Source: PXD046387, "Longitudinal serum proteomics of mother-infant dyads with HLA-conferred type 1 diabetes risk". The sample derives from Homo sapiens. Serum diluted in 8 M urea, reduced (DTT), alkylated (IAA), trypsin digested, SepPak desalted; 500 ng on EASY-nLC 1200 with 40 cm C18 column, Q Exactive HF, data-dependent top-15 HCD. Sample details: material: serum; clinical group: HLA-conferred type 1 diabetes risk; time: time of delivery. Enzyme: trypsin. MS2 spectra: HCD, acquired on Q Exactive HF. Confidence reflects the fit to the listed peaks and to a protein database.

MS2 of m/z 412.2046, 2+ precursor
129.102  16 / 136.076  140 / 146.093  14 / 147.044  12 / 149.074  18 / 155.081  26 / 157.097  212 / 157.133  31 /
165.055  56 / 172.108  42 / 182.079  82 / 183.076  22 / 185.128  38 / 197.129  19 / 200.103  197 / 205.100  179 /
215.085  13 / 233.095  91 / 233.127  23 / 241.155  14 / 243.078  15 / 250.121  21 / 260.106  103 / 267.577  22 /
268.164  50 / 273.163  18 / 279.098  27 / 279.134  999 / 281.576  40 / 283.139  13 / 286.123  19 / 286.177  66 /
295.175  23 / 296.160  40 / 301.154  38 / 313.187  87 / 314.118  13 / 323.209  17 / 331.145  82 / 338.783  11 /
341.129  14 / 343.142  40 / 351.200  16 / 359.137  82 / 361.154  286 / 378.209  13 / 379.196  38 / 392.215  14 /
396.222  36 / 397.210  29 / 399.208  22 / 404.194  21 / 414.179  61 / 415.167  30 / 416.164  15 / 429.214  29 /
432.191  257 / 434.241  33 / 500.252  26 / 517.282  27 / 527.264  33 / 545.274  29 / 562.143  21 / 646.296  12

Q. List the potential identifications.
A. TMQALPY [95%]

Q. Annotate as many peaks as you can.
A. 279.134 (y2), 361.154 (b3), 432.191 (b4), 200.103 (int. QA), 205.100 (a2), 136.076 (imm. Y), 260.106 (int. MQ), 233.095 (b2), 313.187 (int. QAL), 182.079 (y1), 331.145 (int. MQA), 414.179 (b4-H2O), 172.108 (int. QA-CO), 343.142 (b3-H2O), 185.128 (int. AL), 527.264 (b5-H2O), 157.133 (int. AL-CO), 415.167 (b4-NH3), 545.274 (b5), 517.282 (a5), 404.194 (a4), 392.215 (y3), 215.085 (b2-H2O)

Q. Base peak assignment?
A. What appears at m/z 279.134 is y2, namely the last 2 residues (PY), charge 1+.